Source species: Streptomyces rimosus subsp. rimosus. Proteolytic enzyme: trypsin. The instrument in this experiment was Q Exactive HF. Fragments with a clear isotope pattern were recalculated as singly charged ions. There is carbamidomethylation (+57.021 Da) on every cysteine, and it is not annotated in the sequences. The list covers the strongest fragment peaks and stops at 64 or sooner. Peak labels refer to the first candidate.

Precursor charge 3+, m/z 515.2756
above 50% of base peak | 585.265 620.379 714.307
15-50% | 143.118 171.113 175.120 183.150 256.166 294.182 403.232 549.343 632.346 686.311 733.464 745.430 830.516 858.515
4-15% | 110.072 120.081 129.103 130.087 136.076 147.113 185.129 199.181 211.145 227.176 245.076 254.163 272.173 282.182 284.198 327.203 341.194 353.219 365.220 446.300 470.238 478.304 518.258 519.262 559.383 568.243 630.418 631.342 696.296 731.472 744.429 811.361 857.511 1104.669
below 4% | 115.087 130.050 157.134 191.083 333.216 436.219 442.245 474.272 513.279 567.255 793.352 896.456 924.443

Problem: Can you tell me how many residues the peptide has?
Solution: 14 residues in total.

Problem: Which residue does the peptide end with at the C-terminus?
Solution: Lysine [K].

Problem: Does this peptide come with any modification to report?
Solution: Nope.

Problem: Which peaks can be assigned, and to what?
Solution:
  147.113 y1 +K
  294.182 y2 +F
  365.220 y3 +A
  478.304 y4 +L
  549.343 y5 +A
  620.379 y6 +A
  733.464 y7 +L
  830.516 y8 +P
  254.163 b2 +RP
  341.194 b3 +S
  470.238 b4 +E
  585.265 b5 +D
  714.307 b6 +E
  811.361 b7 +P
  924.443 b8 +L
  129.103 y1-H2O
  130.087 y1-NH3
  567.255 b5-H2O
  568.243 b5-NH3
  696.296 b6-H2O
  793.352 b7-H2O
  442.245 a4
  686.311 a6
  896.456 a8
  157.134 LA-CO internal
  183.150 PL-CO internal
  185.129 LA internal
  211.145 PL internal
  245.076 ED internal
  256.166 LAA internal
  282.182 PLA internal
  327.203 AALA internal
  353.219 PLAA internal
  403.232 ALAF internal
  120.081 Imm-F

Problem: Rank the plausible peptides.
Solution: RPSEDEPLAALAFK
Reliability: 0.99

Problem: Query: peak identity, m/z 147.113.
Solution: The ion y1 accounts for m/z 147.113: the last residue (K), charge 1+.

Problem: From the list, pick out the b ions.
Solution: b2, b3, b4, b5, b6, b7 and b8.